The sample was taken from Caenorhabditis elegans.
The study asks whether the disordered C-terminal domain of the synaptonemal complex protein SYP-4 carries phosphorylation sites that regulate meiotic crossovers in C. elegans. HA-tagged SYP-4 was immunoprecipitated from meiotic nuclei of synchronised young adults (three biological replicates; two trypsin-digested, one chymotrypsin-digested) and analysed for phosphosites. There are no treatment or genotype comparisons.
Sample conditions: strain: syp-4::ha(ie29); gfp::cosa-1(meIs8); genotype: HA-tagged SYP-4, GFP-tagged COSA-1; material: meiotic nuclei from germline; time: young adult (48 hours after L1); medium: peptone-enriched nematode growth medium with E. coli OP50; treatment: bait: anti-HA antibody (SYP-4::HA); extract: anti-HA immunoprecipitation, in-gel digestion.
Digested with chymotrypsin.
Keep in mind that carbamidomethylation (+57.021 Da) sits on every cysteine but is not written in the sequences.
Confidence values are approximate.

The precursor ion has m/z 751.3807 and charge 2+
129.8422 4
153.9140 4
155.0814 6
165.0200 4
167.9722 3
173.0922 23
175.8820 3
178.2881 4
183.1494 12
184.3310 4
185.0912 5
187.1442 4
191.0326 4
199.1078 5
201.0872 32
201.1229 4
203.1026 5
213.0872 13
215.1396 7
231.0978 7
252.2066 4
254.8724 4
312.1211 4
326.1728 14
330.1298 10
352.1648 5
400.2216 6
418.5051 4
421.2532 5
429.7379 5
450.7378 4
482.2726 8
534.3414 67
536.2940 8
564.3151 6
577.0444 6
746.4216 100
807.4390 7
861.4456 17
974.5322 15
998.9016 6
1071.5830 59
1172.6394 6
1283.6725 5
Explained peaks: {"421.2532": "y3", "534.3414": "y4", "746.4216": "y6", "861.4456": "y7", "974.5322": "y8", "1071.5830": "y9", "536.2940": "y9++", "1172.6394": "y10", "201.0872": "b2", "330.1298": "b3", "1283.6725": "y11-H2O", "312.1211": "b3-H2O", "173.0922": "a2", "185.0912": "DP-CO internal", "199.1078": "TP internal", "203.1026": "ET-CO internal", "213.0872": "DP internal", "231.0978": "ET internal", "326.1728": "PLD internal", "482.2726": "PDLR internal"}
Candidate peptides:
  AEETPLDPDLRVF | 99%
PTMs: none | Chemical formula: C67H104N16O23 | Monoisotopic mass: 1500.7460 Da | Error: +0.5 ppm | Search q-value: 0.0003 | Source protein: NEPrilysin metallopeptidase family (nep-23, Q9U2T1) | Neutral mass: 1500.747 Da | Order not shown by the fragments: A1-E2, P8-D9, R11-F13